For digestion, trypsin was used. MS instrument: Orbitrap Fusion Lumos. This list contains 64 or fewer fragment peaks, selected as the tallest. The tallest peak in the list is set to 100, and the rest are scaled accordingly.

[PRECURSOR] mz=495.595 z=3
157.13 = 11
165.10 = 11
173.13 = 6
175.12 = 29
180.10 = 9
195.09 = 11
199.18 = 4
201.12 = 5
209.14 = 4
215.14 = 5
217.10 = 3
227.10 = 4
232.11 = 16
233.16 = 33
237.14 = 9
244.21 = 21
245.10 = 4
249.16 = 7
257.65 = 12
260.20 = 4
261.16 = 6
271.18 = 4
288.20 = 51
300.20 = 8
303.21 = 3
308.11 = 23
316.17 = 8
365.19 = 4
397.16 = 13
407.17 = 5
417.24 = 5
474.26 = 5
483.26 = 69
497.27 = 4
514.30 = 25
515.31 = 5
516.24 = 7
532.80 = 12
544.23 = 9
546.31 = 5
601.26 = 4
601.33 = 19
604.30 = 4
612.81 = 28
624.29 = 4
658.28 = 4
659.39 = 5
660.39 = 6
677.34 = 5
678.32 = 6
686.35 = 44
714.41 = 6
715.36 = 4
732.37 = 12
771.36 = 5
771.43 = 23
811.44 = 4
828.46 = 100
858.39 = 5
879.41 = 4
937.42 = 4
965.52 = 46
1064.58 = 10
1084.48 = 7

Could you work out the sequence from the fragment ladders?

In neutral form, the 3+ precursor at m/z 495.595 has a mass of 1483.763 Da.

The y ladder begins at 19.018 (water plus a proton) and is read from the C-terminus:
y1 175.12: +156.10 = R
y2 288.20: +113.08 = L/I
y3 417.24: +129.04 = E
y4 514.30: +97.06 = P
y5 601.33: +87.03 = S
y6 714.41: +113.08 = L/I
y7 771.43: +57.02 = G
y8 828.46: +57.03 = G
y9 965.52: +137.06 = H
y10 1064.58: +99.06 = V
Delta (MH+ - last y): 420.19 = a stretch of undetermined residues

b-ion ladder, read starting at the N-terminus, from a single proton (1.007):
b2 261.16: +260.15 = a gap that could be F + L/I
b? 771.36: +510.20 = a stretch of undetermined residues

Joining the ladders at b 261.16 and y 1064.58: 160.04 = C(+57.02)

Sequence with mass gaps: <260.15>C[+57.0215]VHGGLSPELR. Each L may be isoleucine.

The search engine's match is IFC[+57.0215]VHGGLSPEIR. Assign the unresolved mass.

Gap 260.15 -> IF (260.152)
The whole peptide comes to 1483.761 Da, against 1483.763 measured.

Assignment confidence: 0.99
Fragment matches:
175.12 y1
288.20 y2
417.24 y3
514.30 y4
257.65 y4++
601.33 y5
714.41 y6
771.43 y7
828.46 y8
965.52 y9
483.26 y9++
1064.58 y10
532.80 y10++
612.81 y11++
686.35 y12++
261.16 b2
771.36 b7
271.18 y2-NH3
497.27 y4-NH3
474.26 y9-H2O++
604.30 y11-NH3++
677.34 y12-H2O++
233.16 a2
173.13 int(LS-CO)
195.09 int(HG)
201.12 int(LS)
209.14 int(VH-CO)
227.10 int(PE)
237.14 int(VH)
308.11 int(FC[+57.0215])
365.19 int(HGGL)
397.16 int(C[+57.0215]VH)
407.17 int(FC[+57.0215]V)
544.23 int(FC[+57.0215]VH)